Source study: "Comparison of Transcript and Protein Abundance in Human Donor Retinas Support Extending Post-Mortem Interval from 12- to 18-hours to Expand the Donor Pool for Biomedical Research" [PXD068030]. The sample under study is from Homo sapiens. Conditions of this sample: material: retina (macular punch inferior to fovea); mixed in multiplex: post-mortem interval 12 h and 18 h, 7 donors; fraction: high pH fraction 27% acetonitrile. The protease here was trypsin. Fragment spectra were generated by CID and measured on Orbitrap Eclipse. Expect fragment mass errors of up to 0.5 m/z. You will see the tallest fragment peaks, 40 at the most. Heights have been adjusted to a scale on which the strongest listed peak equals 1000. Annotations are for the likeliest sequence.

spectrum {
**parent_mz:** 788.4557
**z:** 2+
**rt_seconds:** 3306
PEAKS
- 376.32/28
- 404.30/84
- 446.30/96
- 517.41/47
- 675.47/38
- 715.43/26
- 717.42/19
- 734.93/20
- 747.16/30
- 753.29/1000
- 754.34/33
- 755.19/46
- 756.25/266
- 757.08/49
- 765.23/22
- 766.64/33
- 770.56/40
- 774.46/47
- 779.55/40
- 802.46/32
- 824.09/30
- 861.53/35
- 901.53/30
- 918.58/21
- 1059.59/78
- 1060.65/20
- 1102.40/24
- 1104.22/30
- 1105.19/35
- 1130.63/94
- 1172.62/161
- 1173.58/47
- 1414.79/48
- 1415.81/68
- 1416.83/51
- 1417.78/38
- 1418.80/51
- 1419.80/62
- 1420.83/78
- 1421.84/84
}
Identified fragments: {"376.32": "a1", "404.30": "b1", "446.30": "y4", "517.41": "b2", "675.47": "b4", "715.43": "y7", "774.46": "b5", "779.55": "prec-H2O 2+", "802.46": "y8", "861.53": "b6", "901.53": "y9", "918.58": "b7", "1059.59": "y11", "1060.65": "y11 isotope", "1130.63": "b9", "1172.62": "y12", "1173.58": "y12 isotope"}
Matches:
  [+304.2071]-VLGTVSGPDSLAR	confident
PTMs: a TMTpro tag on the N-terminus
Chemical formula: C62[13C]7H119N17[15N]2O22
Monoisotopic mass: 1574.8953 Da
Precursor error: +1.0 ppm
Explained intensity: 30%
Neutral mass: 1574.897 Da
Order not shown by the fragments: G3-T4, P8-D9, S10-R13